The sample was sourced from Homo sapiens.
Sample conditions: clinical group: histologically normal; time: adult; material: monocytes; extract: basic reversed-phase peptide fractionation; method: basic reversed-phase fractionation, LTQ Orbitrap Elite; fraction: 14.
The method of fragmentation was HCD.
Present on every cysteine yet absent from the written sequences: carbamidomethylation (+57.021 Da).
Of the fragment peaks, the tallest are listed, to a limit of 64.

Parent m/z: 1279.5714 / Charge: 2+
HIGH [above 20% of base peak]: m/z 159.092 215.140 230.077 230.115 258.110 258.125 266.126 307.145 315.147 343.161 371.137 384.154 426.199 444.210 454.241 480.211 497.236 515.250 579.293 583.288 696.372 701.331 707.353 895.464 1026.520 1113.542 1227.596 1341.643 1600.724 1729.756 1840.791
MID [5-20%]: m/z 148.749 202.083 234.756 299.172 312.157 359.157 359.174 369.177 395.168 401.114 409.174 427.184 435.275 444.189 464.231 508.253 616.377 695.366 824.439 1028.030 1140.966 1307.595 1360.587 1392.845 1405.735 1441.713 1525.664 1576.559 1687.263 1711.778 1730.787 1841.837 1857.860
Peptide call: NDITAWQECVNNSMAQLEHQAV 0.99
Elemental formula: C106H164N32O38S2
Calculated mass: 2557.1326 Da
Mass error: -1.7 ppm
Cleavages seen: 16 of 21
Protein's organism: Homo sapiens
Precursor neutral mass: 2557.128 Da
Residues whose order the peaks leave open: N1-D2, C9-V10, H19-V22
Marked peaks: 343.161 (b3), 230.077 (b2), 426.199 (b4-H2O), 454.241 (y4), 1600.724 (y14), 497.236 (b5-H2O), 1729.756 (y15), 444.210 (b4), 159.092 (imm(W)), 895.464 (y8), 1840.791 (y16-NH3), 1113.542 (y10), 696.372 (y6), 1341.643 (y12), 266.126 (int. HQ), 1026.520 (y9), 315.147 (int. WQ), 258.110 (int. QE), 230.115 (int. QE-CO), 215.140 (int. IT), 701.331 (b6), 583.288 (y5), 1227.596 (y11), 258.125 (int. AW), 515.250 (b5), 824.439 (y7), 359.174 (int. TAW), 444.189 (int. WQE), 508.253 (int. QLEH), 427.184 (b4-NH3), 1857.860 (y16), 202.083 (a2), 299.172 (y3-H2O), 395.168 (int. EHQ), 1711.778 (y15-H2O)